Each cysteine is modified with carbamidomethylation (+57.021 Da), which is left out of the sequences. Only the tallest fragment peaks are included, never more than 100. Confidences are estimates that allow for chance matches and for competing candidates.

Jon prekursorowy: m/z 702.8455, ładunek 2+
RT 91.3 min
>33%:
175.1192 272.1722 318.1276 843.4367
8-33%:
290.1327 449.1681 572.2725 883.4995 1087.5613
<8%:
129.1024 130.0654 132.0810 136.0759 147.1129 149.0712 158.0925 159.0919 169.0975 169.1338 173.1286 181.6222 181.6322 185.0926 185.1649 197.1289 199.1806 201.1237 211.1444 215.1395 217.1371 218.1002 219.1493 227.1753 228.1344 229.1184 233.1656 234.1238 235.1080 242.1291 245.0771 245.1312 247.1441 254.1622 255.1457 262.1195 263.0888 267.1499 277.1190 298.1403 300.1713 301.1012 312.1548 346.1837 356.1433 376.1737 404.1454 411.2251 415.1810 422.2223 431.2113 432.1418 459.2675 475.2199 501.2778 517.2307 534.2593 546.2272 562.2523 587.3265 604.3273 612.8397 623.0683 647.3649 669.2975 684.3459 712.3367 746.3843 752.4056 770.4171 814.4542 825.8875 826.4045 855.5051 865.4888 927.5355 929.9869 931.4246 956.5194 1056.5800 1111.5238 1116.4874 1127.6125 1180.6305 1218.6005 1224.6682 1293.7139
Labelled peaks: [(175.1192, "y1 +R"), (272.1722, "y2 +P"), (746.3843, "y6"), (843.4367, "y7 +P"), (422.2223, "y7++"), (956.5194, "y8 +I"), (1087.5613, "y9 +M"), (1218.6005, "y10 +M"), (318.1276, "b2 +WM"), (449.1681, "b3 +M"), (562.2523, "b4 +I"), (158.0925, "y1-NH3"), (254.1622, "y2-H2O"), (255.1457, "y2-NH3"), (826.4045, "y7-NH3"), (290.1327, "a2"), (534.2593, "a4"), (211.1444, "internal IP"), (217.1371, "internal MI-CO"), (245.1312, "internal MI"), (263.0888, "internal MM"), (312.1548, "internal VDP"), (376.1737, "internal MMI"), (475.2199, "internal PYVD"), (572.2725, "internal PPYVD"), (136.0759, "immonium Y"), (159.0919, "immonium W")]
Likeliest peptide: WMMIPPYVDPR, 99%
Mods: none; Formula: C66H97N15O15S2; Theoretical neutral mass: 1403.6730 Da; Explained intensity: 72%; Neutral mass: 1403.676 Da; Order not fixed by the main ion series: P6-D9
Further peaks fit a co-eluting peptide: VRQDLASLPAELINQIGNR, charge 3, m/z 703.06; its peaks: y3 346.1837, y4 459.2675, y5 587.3265, b7 770.4171, y7 814.4542, b8 883.4995, y8 927.5355, y9 1056.5800, y10 1127.6125, b11 1180.6305, y11 1224.6682, b12 1293.7139

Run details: The specimen is from Cricetulus griseus. Experimental condition: strain: CHO-K1GS (non-antibody producing); material: cell pellet; medium: CD FortiCHO with 4 mM L-glutamine; treatment: cycloheximide before harvest; dose: 100 µg/ml for 5 min; time: 96 h (exponential phase). Digestion enzyme: trypsin. Instrument = Orbitrap Eclipse; fragmentation = HCD.